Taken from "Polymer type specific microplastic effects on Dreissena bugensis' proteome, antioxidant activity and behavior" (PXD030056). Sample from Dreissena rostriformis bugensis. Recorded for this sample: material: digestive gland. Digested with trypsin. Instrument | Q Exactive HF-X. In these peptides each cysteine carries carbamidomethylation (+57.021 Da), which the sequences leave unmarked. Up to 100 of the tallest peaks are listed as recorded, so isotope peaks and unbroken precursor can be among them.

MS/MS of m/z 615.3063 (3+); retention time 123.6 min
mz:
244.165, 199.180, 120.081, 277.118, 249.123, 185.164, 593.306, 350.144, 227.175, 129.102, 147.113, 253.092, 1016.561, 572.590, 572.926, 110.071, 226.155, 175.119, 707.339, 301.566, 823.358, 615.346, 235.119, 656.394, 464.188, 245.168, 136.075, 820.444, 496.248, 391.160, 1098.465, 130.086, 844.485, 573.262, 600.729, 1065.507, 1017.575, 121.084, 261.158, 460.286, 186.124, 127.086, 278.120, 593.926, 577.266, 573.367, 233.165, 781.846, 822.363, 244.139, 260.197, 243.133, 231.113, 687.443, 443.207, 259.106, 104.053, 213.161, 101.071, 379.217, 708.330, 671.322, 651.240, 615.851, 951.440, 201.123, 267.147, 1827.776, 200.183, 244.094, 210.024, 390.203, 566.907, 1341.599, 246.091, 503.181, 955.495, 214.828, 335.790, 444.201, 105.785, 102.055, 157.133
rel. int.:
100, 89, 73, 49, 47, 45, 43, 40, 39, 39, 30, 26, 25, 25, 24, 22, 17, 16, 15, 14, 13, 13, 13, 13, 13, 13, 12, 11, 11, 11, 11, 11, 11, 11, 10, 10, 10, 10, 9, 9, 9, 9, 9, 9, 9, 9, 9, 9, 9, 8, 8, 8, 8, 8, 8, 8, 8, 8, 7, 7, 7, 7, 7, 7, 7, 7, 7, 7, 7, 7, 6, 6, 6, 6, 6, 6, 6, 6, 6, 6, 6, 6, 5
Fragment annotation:
y1 +K 147.113
y2 +P 244.165
y4 +HD 496.248
y5 +P 593.306
y6 +N 707.339
y7 +L 820.444
y9 +NM 1065.507
y11 +FE 1341.599
y11++ 671.322
b2 +IL 227.175
y1-H2O 129.102
y1-NH3 130.086
y2-H2O 226.155
a2 199.180
internal-PHD 350.144
internal-LFE 390.203
internal-FEN 391.160
internal-NPHD 464.188
E immonium 102.055
M immonium 104.053
H immonium 110.071
F immonium 120.081
F immonium 13C 121.084
a2 13C 200.183
y2 13C 245.168
Leading candidate: ILFEFENMLNPHDPK (prob. 99%)
Modifications: none; Molecular formula: C85H126N20O24S; Calculated mass: 1842.8975 Da; Share of listed intensity explained: 48%; Neutral mass: 1842.897 Da